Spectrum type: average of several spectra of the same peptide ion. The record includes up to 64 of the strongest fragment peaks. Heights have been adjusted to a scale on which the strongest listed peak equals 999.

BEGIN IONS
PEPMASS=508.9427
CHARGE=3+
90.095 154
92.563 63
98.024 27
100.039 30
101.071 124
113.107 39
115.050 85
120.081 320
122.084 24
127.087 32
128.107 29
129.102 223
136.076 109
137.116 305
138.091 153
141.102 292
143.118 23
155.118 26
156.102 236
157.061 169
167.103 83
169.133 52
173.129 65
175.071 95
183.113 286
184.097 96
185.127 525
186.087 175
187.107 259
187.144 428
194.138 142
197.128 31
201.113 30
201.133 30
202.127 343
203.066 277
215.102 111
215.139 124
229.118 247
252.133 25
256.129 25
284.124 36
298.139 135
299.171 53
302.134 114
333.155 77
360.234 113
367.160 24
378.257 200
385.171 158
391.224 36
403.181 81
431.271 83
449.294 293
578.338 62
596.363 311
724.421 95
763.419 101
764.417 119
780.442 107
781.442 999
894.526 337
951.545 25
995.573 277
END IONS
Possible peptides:
1. DLSDVTLGQFAGK(+8.01)R(+10.01), 99%
Modified residues: a heavy SILAC label on K13 and a heavy SILAC label on R14
Calculated monoisotopic mass: 1523.8063 Da
Explained intensity: 45%
Protein: Thiol peroxidase (tpx, P0A862)
Residues: 34-47
Organism: Escherichia coli
Order not fixed by the main ion series: D1-L2, S3-V5, G12-K13
Peaks accounted for:
immonium Q: 101.071
immonium F: 120.081
y1: 185.127
b2: 229.118
internal SDV-H2O: 284.124
b3-H2O: 298.139
internal LGQ: 299.171
internal SDV: 302.134
internal GQF: 333.155
y3: 378.257
y7²⁺: 391.224
internal SDVT: 403.181
y4: 449.294
y5: 596.363
y6: 724.421
y7-NH3: 764.417
y7: 781.442
y8: 894.526
y9: 995.573

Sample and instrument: The sample was prepared from Escherichia coli. Fragmentation: HCD.